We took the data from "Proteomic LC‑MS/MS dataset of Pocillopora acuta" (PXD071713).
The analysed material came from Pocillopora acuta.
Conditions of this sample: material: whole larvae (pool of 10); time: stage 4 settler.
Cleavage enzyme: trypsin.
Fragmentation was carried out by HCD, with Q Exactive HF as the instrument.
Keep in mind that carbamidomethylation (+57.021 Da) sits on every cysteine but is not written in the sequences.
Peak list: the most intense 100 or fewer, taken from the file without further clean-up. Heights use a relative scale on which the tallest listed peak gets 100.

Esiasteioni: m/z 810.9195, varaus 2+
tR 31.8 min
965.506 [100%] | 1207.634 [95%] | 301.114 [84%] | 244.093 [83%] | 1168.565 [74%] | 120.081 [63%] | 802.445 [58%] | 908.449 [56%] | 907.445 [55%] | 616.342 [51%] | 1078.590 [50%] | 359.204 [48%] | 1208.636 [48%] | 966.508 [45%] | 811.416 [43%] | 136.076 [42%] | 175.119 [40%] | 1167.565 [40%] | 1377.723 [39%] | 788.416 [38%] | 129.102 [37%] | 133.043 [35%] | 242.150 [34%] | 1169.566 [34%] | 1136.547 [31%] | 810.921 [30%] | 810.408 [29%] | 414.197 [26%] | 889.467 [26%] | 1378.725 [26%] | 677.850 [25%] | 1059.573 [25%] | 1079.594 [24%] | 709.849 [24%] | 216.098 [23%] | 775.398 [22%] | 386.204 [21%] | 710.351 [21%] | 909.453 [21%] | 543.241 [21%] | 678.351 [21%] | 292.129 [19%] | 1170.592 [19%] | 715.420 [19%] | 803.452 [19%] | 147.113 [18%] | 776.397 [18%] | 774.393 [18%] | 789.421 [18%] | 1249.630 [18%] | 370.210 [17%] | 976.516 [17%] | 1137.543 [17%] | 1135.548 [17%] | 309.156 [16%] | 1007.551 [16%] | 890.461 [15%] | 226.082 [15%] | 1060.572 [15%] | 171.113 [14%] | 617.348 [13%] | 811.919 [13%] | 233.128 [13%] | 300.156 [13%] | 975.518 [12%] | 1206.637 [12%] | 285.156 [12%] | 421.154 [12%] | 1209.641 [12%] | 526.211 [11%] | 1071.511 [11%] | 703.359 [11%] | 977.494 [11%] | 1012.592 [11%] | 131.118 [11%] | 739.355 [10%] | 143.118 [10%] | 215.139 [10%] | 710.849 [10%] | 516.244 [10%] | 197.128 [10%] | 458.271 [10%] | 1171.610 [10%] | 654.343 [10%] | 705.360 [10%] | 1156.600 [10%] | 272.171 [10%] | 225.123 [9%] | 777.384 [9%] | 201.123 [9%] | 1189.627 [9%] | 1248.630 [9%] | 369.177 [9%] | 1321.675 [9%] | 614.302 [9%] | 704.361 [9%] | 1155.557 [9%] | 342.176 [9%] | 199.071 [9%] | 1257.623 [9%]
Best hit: NEGIEIYSVGTVPSR (prob. 0.90)
Modified residues: none | Elemental formula: C70H113N19O25 | Monoisotopic mass: 1619.8155 Da | Mass error: +5.5 ppm | Explained intensity: 45% | Measured neutral mass: 1619.824 Da | Stretches of unproven order: N1-E2, S8-V9, G10-T11, P13-S14
Peaks accounted for:
136.076: immonium Y
143.118: GI-CO internal
171.113: GI internal
175.119: y1
197.128: VP internal
201.123: TV internal
216.098: a2
226.082: b2-H2O
244.093: b2
300.156: EGI internal
301.114: b3
342.176: y3-NH3
359.204: y3
386.204: a4
414.197: b4
458.271: y4
526.211: b5-NH3
543.241: b5
616.342: y6
617.348: y6 13C
802.445: y8
803.452: y8 13C
810.921: prec++
811.416: prec++ 13C
811.919: prec++ 13C2
965.506: y9
966.508: y9 13C
1078.590: y10
1079.594: y10 13C
1189.627: y11-H2O
1207.634: y11
1208.636: y11 13C
1209.641: y11 13C2